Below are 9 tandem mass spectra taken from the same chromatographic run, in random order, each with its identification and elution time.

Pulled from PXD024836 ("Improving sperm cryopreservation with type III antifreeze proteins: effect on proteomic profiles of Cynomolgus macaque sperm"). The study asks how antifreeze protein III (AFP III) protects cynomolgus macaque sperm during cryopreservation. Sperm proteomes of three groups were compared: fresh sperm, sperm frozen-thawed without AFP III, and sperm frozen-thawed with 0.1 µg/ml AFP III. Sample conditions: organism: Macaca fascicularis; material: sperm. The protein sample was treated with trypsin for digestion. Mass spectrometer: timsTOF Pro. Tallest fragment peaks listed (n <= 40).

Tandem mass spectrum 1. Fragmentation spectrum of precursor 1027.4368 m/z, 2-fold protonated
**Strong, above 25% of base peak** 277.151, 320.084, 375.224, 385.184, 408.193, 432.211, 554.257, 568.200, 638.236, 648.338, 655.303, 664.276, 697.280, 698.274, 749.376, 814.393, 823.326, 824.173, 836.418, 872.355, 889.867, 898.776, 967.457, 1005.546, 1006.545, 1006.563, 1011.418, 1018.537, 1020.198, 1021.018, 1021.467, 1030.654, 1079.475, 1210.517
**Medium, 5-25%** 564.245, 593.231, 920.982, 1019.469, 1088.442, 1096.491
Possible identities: {"YLMSSDFNEMSTC[Carbamidomethyl]IIDK": "very strong"}
Annotated peaks: 277.151 [b2] | 375.224 [y3] | 408.193 [b3] | 564.245 [b5-H2O] | 648.338 [y5] | 697.280 [b6] | 749.376 [y6] | 836.418 [y7] | 967.457 [y8] | 1079.475 [y9-NH3] | 1096.491 [y9]
RT (min): 58.1

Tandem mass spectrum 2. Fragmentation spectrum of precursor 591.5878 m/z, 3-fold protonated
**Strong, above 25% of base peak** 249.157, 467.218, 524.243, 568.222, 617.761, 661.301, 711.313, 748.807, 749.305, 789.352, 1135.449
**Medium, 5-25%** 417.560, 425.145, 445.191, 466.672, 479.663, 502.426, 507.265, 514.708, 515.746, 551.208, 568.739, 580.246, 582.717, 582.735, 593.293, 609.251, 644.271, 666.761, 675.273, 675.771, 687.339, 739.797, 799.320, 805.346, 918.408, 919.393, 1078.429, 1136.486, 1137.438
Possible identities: {"YIFDVGC[Carbamidomethyl]EQHGEYR": "very strong"}
Annotated peaks: 249.157 [a2] | 467.218 [y3] | 524.243 [y4] | 568.222 [y9++] | 609.251 [y10-NH3++] | 617.761 [y10++] | 644.271 [y5-NH3] | 661.301 [y5] | 666.761 [y11-NH3++] | 675.273 [y11++] | 675.771 [y11++ 13C] | 739.797 [y12-H2O++] | 748.807 [y12++] | 749.305 [y12++ 13C] | 789.352 [y6] | 805.346 [y13++] | 918.408 [y7] | 1078.429 [y8] | 1135.449 [y9]
RT (min): 29.2

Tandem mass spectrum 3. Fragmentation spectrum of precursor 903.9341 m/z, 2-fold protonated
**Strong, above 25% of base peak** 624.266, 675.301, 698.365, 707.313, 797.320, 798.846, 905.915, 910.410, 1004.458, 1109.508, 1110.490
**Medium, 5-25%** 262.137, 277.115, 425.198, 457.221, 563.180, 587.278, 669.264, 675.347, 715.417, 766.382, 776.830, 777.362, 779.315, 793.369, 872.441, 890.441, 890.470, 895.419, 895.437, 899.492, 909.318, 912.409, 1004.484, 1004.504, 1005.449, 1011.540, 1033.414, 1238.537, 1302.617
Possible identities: {"LVEDQIQALQDEYDK": "very strong"}
Annotated peaks: 262.137 [y2] | 425.198 [y3] | 457.221 [b4] | 669.264 [y5] | 698.365 [b6] | 779.315 [y6-H2O] | 797.320 [y6] | 895.419 [precursor-NH3++] | 910.410 [y7] | 1109.508 [y9]
RT (min): 46.0

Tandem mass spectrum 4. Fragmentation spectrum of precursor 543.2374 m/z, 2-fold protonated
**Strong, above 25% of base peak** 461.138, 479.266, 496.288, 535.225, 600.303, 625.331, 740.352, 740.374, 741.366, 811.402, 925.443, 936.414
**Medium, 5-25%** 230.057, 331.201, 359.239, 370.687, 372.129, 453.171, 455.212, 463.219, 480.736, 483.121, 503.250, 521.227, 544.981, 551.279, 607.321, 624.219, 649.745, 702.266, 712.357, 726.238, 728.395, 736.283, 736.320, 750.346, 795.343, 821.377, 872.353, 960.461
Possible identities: {"C[Carbamidomethyl]NADEHAIR": "strong"}
Annotated peaks: 359.239 [y3] | 370.687 [y6++] | 453.171 [int. ADEH] | 461.138 [b4] | 463.219 [y8++] | 479.266 [y4-NH3] | 496.288 [y4] | 607.321 [y5-H2O] | 625.331 [y5] | 740.374 [y6] | 811.402 [y7] | 925.443 [y8]
RT (min): 2.7

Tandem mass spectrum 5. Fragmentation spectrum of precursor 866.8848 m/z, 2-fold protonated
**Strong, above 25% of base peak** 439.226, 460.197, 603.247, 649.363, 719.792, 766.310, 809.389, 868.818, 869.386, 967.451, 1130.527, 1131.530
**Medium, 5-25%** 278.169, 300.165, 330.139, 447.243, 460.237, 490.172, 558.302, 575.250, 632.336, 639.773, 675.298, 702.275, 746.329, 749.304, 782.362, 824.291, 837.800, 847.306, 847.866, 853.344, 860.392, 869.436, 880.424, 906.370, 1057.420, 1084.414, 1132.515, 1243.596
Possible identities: {"SGGQC[Carbamidomethyl]LYSAC[Carbamidomethyl]PIYTR": "very strong"}
Annotated peaks: 330.139 [b4] | 439.226 [y3] | 490.172 [b5] | 603.247 [b6] | 632.336 [y5-NH3] | 649.363 [y5] | 766.310 [b7] | 809.389 [y6] | 853.344 [b8] | 880.424 [y7] | 906.370 [b9-H2O] | 967.451 [y8] | 1084.414 [b10] | 1130.527 [y9] | 1131.530 [y9 13C] | 1243.596 [y10]
RT (min): 29.1

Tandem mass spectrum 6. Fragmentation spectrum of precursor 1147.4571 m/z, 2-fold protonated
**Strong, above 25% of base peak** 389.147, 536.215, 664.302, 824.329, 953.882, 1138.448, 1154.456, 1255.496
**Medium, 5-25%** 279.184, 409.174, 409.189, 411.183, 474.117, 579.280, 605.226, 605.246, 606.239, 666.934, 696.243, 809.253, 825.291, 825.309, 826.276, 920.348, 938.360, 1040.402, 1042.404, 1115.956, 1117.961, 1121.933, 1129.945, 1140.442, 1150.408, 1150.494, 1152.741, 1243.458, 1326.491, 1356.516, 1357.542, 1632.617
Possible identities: {"DC[Carbamidomethyl]IFC[Carbamidomethyl]ELTDSTQC[Carbamidomethyl]PGTSM[Oxidation]R": "very strong"}
Annotated peaks: 389.147 [b3] | 409.189 [y3] | 536.215 [b4] | 664.302 [y6] | 696.243 [b5] | 824.329 [y7] | 825.291 [b6] | 920.348 [b7-H2O] | 938.360 [b7] | 1138.448 [precursor-H2O++] | 1154.456 [b9] | 1255.496 [y11]
RT (min): 50.2

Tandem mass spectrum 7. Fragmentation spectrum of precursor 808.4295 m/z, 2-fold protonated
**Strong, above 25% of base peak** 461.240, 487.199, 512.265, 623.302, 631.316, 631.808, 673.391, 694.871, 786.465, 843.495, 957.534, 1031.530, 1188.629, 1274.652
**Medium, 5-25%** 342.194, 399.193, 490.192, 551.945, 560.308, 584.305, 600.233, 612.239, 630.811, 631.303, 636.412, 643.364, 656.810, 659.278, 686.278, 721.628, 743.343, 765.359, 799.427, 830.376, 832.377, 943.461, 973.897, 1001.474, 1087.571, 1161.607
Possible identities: {"DLISTENGILVTQGR": "very strong"}
Annotated peaks: 342.194 [b3] | 461.240 [y4] | 512.265 [b5-H2O] | 560.308 [y5] | 673.391 [y6] | 786.465 [y7] | 799.427 [precursor-H2O++] | 830.376 [b8] | 843.495 [y8] | 943.461 [b9] | 957.534 [y9] | 1274.652 [y12]
RT (min): 48.4

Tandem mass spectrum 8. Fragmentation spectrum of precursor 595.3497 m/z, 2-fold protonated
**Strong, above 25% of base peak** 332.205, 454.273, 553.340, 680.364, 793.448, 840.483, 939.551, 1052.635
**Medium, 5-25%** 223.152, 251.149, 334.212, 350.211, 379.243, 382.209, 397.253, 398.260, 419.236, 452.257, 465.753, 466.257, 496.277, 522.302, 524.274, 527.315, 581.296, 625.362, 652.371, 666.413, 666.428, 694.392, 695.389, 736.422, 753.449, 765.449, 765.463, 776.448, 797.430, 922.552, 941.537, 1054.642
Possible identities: {"HIVSSIVGHLK": "very strong"}
Annotated peaks: 223.152 [a2] | 251.149 [b2] | 332.205 [b3-H2O] | 350.211 [b3] | 379.243 [y3-H2O] | 397.253 [y3] | 419.236 [b4-H2O] | 454.273 [y4] | 465.753 [b9++] | 466.257 [b9++ 13C] | 522.302 [b10++] | 524.274 [b5] | 553.340 [y5] | 666.428 [y6] | 736.422 [b7] | 753.449 [y7] | 765.449 [a8] | 793.448 [b8] | 840.483 [y8] | 939.551 [y9] | 1052.635 [y10]
RT (min): 18.0

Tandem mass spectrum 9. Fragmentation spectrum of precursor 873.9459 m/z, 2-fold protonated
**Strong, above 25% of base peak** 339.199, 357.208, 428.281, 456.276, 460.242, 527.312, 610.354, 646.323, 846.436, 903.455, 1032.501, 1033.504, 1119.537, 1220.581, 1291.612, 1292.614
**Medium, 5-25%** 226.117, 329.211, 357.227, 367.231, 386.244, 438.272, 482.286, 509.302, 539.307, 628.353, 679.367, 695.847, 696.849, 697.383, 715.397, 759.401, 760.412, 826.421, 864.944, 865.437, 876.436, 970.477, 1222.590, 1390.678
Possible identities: {"AATIVATSEGSLWGLDR": "very strong"}
Annotated peaks: 226.117 [b3-H2O] | 339.199 [b4-H2O] | 357.208 [b4] | 428.281 [a5] | 438.272 [b5-H2O] | 456.276 [b5] | 460.242 [y4] | 509.302 [b6-H2O] | 527.312 [b6] | 610.354 [b7-H2O] | 628.353 [b7] | 646.323 [y5] | 695.847 [y13++] | 697.383 [b8-H2O] | 715.397 [b8] | 759.401 [y6] | 826.421 [b9-H2O] | 846.436 [y7] | 864.944 [precursor-H2O++] | 865.437 [precursor-NH3++] | 903.455 [y8] | 970.477 [b11-H2O] | 1032.501 [y9] | 1119.537 [y10] | 1220.581 [y11] | 1291.612 [y12] | 1292.614 [y12 13C] | 1390.678 [y13]
RT (min): 54.3